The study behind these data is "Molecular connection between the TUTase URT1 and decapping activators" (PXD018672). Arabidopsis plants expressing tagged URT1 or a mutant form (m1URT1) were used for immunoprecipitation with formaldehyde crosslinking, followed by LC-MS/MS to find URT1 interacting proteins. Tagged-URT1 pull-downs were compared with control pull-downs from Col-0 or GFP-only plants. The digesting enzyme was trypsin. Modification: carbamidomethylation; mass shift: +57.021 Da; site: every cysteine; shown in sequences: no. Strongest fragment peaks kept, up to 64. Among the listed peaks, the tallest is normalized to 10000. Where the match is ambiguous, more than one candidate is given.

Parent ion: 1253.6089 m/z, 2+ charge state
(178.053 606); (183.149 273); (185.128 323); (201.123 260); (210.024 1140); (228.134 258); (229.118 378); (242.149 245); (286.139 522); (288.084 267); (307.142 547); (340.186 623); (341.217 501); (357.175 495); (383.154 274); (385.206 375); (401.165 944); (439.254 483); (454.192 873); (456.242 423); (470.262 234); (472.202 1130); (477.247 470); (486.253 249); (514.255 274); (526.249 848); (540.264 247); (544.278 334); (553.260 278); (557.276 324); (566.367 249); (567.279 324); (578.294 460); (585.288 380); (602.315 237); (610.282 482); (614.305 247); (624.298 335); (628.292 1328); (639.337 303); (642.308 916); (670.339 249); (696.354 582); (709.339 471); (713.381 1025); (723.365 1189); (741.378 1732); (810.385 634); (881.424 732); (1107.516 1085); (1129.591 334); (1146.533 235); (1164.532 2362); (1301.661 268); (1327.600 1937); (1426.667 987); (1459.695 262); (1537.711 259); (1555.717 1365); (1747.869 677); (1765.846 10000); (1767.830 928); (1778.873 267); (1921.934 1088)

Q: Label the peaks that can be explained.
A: y2 at 307.142; y4 at 477.247; y5 at 578.294; y6 at 709.339; y7 at 810.385; y8 at 881.424; y10 at 1107.516; y11 at 1164.532; y12 at 1327.600; y13 at 1426.667; y14 at 1555.717; y16 at 1765.846; y18 at 1921.934; b2 at 185.128; b3 at 242.149; b4 at 357.175; b5 at 472.202; b6 at 585.288; b7 at 642.308; b8 at 741.378; y11-H2O at 1146.533; y14-H2O at 1537.711; b5-H2O at 454.192; b6-H2O at 567.279; b7-H2O at 624.298; b8-H2O at 723.365; a8 at 713.381; internal-DI-CO at 201.123; internal-DI at 229.118; internal-LGD at 286.139; internal-GDD at 288.084; internal-PIE at 340.186; internal-DIGV at 385.206; internal-LGDD at 401.165; internal-VPIE at 439.254; internal-PIEVY at 602.315

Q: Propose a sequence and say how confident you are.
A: ALGDDIGVPIEVYGPEATMTGICK [confident]

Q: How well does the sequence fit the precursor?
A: Using the theoretical m/z of 1253.6138, one obtains an error of -3.9 ppm.

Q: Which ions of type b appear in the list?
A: b2, b3, b4, b5, b6, b7 and b8.